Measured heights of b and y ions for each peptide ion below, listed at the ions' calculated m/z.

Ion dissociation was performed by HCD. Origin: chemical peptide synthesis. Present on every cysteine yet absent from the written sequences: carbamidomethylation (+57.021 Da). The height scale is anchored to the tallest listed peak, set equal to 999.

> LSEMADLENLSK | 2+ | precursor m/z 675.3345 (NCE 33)
  productMz = 889.463 | rel = 999 | annotation = y8
  productMz = 201.123 | rel = 709 | annotation = b2
  productMz = 818.425 | rel = 659 | annotation = y7
  productMz = 1020.503 | rel = 559 | annotation = y9
  productMz = 234.145 | rel = 450 | annotation = y2
  productMz = 330.166 | rel = 430 | annotation = b3
  productMz = 703.398 | rel = 430 | annotation = y6
  productMz = 461.272 | rel = 390 | annotation = y4
  productMz = 590.314 | rel = 380 | annotation = y5
  productMz = 147.113 | rel = 360 | annotation = y1
  productMz = 1236.578 | rel = 360 | annotation = y11
  productMz = 1149.546 | rel = 340 | annotation = y10
  productMz = 347.229 | rel = 220 | annotation = y3
  productMz = 510.755 | rel = 70 | annotation = y9^2
  productMz = 1003.440 | rel = 70 | annotation = b9
  productMz = 461.206 | rel = 50 | annotation = b4

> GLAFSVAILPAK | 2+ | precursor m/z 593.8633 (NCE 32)
  productMz = 315.203 | rel = 999 | annotation = y3
  productMz = 612.408 | rel = 559 | annotation = y6
  productMz = 171.113 | rel = 460 | annotation = b2
  productMz = 242.150 | rel = 450 | annotation = b3
  productMz = 798.508 | rel = 410 | annotation = y8
  productMz = 428.287 | rel = 270 | annotation = y4
  productMz = 711.476 | rel = 270 | annotation = y7
  productMz = 945.577 | rel = 220 | annotation = y9
  productMz = 1016.614 | rel = 150 | annotation = y10
  productMz = 541.371 | rel = 110 | annotation = y5
  productMz = 147.113 | rel = 80 | annotation = y1
  productMz = 218.150 | rel = 50 | annotation = y2
  productMz = 476.250 | rel = 40 | annotation = b5
  productMz = 389.218 | rel = 20 | annotation = b4
  productMz = 575.319 | rel = 10 | annotation = b6

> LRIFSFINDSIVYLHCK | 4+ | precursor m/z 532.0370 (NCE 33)
  productMz = 764.445 | rel = 999 | annotation = b6
  productMz = 819.418 | rel = 579 | annotation = y6
  productMz = 720.350 | rel = 460 | annotation = y5
  productMz = 617.377 | rel = 390 | annotation = b5
  productMz = 444.202 | rel = 280 | annotation = y3
  productMz = 307.143 | rel = 220 | annotation = y2
  productMz = 624.806 | rel = 210 | annotation = y10^2
  productMz = 557.286 | rel = 180 | annotation = y4
  productMz = 932.502 | rel = 120 | annotation = y7
  productMz = 567.784 | rel = 110 | annotation = y9^2
  productMz = 147.113 | rel = 100 | annotation = y1
  productMz = 410.213 | rel = 100 | annotation = y6^2
  productMz = 1019.534 | rel = 100 | annotation = y8
  productMz = 530.345 | rel = 90 | annotation = b4
  productMz = 877.529 | rel = 90 | annotation = b7
  productMz = 510.271 | rel = 60 | annotation = y8^2
  productMz = 681.348 | rel = 60 | annotation = y11^2
  productMz = 270.192 | rel = 50 | annotation = b2
  productMz = 1134.561 | rel = 50 | annotation = y9
  productMz = 309.192 | rel = 30 | annotation = b5^2
  productMz = 439.268 | rel = 30 | annotation = b7^2

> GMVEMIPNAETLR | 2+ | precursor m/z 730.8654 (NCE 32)
  productMz = 800.426 | rel = 999 | annotation = y7
  productMz = 913.510 | rel = 170 | annotation = y8
  productMz = 1044.551 | rel = 150 | annotation = y9
  productMz = 1173.593 | rel = 120 | annotation = y10
  productMz = 189.069 | rel = 100 | annotation = b2
  productMz = 417.180 | rel = 80 | annotation = b4
  productMz = 288.138 | rel = 70 | annotation = b3
  productMz = 548.221 | rel = 60 | annotation = b5
  productMz = 175.119 | rel = 30 | annotation = y1
  productMz = 389.251 | rel = 30 | annotation = y3
  productMz = 400.717 | rel = 30 | annotation = y7^2
  productMz = 703.373 | rel = 30 | annotation = y6
  productMz = 1272.662 | rel = 20 | annotation = y11
  productMz = 589.330 | rel = 10 | annotation = y5
  productMz = 661.305 | rel = 10 | annotation = b6

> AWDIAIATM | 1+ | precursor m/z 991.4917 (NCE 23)
  productMz = 557.272 | rel = 999 | annotation = b5
  productMz = 670.356 | rel = 999 | annotation = b6
  productMz = 741.393 | rel = 769 | annotation = b7
  productMz = 842.441 | rel = 460 | annotation = b8
  productMz = 486.235 | rel = 210 | annotation = b4
  productMz = 373.151 | rel = 170 | annotation = b3
  productMz = 506.264 | rel = 100 | annotation = y5
  productMz = 435.227 | rel = 50 | annotation = y4
  productMz = 251.106 | rel = 40 | annotation = y2
  productMz = 619.348 | rel = 40 | annotation = y6
  productMz = 258.124 | rel = 20 | annotation = b2
  productMz = 322.143 | rel = 20 | annotation = y3
  productMz = 734.375 | rel = 20 | annotation = y7

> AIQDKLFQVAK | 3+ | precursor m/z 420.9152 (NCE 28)
  productMz = 592.345 | rel = 999 | annotation = y5
  productMz = 538.809 | rel = 916 | annotation = y9^2
  productMz = 218.150 | rel = 749 | annotation = y2
  productMz = 705.429 | rel = 749 | annotation = y6
  productMz = 147.113 | rel = 666 | annotation = y1
  productMz = 185.128 | rel = 541 | annotation = b2
  productMz = 317.218 | rel = 416 | annotation = y3
  productMz = 474.779 | rel = 375 | annotation = y8^2
  productMz = 445.277 | rel = 333 | annotation = y4
  productMz = 595.351 | rel = 333 | annotation = y10^2
  productMz = 417.266 | rel = 291 | annotation = y7^2
  productMz = 833.524 | rel = 291 | annotation = y7
  productMz = 948.551 | rel = 208 | annotation = y8
  productMz = 313.187 | rel = 83 | annotation = b3
  productMz = 522.298 | rel = 83 | annotation = b9^2
  productMz = 669.393 | rel = 83 | annotation = b6
  productMz = 556.309 | rel = 42 | annotation = b5